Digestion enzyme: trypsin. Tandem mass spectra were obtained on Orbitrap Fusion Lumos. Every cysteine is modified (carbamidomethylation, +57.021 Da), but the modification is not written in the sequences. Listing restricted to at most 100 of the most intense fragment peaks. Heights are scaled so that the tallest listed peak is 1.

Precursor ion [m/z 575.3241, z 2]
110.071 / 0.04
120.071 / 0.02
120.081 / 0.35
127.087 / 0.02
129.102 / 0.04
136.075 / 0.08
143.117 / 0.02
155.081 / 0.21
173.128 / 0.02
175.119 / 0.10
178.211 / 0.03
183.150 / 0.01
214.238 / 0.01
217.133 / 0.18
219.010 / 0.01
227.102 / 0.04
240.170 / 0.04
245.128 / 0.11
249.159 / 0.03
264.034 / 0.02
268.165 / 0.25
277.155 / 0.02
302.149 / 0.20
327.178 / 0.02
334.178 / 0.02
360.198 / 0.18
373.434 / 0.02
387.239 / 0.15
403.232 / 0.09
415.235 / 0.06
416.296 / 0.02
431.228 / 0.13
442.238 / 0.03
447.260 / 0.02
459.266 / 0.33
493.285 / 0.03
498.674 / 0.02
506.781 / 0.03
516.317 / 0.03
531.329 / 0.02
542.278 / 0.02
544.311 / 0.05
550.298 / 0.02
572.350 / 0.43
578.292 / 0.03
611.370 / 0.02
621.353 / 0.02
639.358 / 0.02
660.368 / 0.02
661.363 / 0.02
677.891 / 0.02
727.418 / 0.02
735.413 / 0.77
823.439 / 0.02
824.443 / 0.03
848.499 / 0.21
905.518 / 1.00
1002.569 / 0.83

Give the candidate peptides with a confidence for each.
FPGLYIVGQR
Probability correct: 0.99
Other possibilities: none in contention

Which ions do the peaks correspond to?
y1 = 175.12, y3 = 360.20, y4 = 459.27, y5 = 572.35, y6 = 735.41, y7 = 848.50, y8 = 905.52, y9 = 1002.57, b2 = 245.13, b3 = 302.15, b4 = 415.24, b5 = 578.29, y4-NH3 = 442.24, a2 = 217.13, a4 = 387.24, a5 = 550.30, internal PG-CO = 127.09, internal PG = 155.08, internal LY-CO = 249.16, internal PGL = 268.17, internal LY = 277.16, internal GLY = 334.18, internal PGLY = 431.23, internal GLYI = 447.26, internal PGLYI = 544.31, F immonium = 120.08, Y immonium = 136.08

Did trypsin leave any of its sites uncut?
Count: 0.

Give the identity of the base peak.
The m/z 905.518 peak is y8, meaning the last 8 residues (GLYIVGQR), charge 1+.

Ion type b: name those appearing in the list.
b2, b3, b4 and b5.

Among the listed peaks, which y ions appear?
y1, y3, y4, y5, y6, y7, y8 and y9.